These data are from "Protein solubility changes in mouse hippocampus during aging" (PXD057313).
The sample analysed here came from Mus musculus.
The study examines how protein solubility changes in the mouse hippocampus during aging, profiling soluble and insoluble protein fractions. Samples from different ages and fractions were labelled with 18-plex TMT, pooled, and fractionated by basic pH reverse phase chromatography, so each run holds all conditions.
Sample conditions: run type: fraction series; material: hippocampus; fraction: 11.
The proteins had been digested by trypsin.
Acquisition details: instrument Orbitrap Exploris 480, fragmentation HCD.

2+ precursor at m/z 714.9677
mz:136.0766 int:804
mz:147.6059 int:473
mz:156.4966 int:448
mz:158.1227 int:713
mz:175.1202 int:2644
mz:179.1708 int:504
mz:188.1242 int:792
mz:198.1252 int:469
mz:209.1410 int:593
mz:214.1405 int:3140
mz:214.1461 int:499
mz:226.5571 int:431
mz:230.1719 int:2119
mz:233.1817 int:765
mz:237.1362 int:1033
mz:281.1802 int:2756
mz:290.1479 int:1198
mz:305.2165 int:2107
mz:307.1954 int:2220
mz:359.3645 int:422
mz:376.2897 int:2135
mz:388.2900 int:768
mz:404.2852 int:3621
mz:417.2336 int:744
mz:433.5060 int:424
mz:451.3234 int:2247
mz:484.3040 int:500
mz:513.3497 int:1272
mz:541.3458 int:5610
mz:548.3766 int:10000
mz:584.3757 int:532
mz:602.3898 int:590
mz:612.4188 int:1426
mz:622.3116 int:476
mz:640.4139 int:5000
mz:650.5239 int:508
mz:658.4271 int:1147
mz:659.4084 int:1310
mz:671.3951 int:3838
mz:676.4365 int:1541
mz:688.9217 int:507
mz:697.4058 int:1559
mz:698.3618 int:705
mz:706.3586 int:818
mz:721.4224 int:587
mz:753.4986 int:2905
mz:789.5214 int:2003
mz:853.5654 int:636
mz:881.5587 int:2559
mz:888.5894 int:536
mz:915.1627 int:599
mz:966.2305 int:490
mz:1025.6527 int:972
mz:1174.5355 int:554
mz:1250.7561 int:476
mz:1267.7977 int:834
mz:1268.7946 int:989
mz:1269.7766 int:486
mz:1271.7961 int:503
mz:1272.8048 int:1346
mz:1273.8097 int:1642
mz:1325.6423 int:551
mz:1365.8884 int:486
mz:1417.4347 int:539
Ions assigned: [(548.3766, "y2"), (541.3458, "b2"), (640.4139, "b3"), (404.2852, "b1"), (753.4986, "b4"), (881.5587, "b5"), (451.3234, "y1"), (376.2897, "a1"), (305.2165, "intact tag"), (789.5214, "y4"), (676.4365, "y3"), (612.4188, "a3"), (659.4084, "y3-NH3"), (513.3497, "a2"), (658.4271, "y3-H2O"), (237.1362, "int HV"), (1025.6527, "y6"), (853.5654, "a5"), (209.1410, "int HV-CO"), (888.5894, "y5")]
What it could be: {"[+304.2071]-VHVIQPK[+304.2071]": "50%", "[+304.2071]-VHVLQPK[+304.2071]": "50%"}
The I/L forms fit the peaks equally well.
Precursor neutral mass: 1427.921 Da